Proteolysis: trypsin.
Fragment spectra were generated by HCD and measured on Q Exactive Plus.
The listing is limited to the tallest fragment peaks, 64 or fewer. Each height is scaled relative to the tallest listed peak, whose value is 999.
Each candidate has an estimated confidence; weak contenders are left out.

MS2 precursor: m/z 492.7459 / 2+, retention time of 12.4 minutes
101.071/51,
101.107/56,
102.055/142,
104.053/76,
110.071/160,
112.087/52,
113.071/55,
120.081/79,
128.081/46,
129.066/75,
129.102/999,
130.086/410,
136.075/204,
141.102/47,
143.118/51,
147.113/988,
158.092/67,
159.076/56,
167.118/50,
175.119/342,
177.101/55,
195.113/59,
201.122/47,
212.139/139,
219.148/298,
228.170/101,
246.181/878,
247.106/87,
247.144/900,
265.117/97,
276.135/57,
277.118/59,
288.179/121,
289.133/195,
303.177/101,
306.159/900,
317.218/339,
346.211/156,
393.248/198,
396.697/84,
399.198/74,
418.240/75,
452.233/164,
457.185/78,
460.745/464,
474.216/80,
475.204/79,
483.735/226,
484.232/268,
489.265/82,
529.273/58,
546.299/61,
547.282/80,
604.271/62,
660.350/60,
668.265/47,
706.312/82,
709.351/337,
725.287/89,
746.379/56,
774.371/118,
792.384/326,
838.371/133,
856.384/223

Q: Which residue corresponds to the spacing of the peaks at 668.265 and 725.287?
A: The distance between the peaks is 57.022, which fits the residue mass of glycine (G), 57.021.

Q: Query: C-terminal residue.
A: Residue: lysine (K).

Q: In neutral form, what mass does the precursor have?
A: Applying (m/z − 1.00728) × 2 yields 983.477 Da.

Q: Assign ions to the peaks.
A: 101.107 a1; 104.053 imm. M; 129.102 y1-H2O; 130.086 y1-NH3; 136.075 imm. Y; 147.113 y1; 212.139 b2-CH4SO; 276.135 b2; 317.218 y3; 460.745 parent-CH4SO^2+; 483.735 parent-H2O^2+; 484.232 parent-NH3^2+; 489.265 y5; 604.271 b6-CH4SO; 668.265 b6; 709.351 y7; 725.287 b7; 774.371 b8-CH4SO; 792.384 y8-CH4SO; 838.371 b8; 856.384 y8

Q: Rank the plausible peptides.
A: KM[+15.9949]GYGDGIK
Match confidence: 0.99

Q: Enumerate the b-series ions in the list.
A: b2, b6, b7 and b8.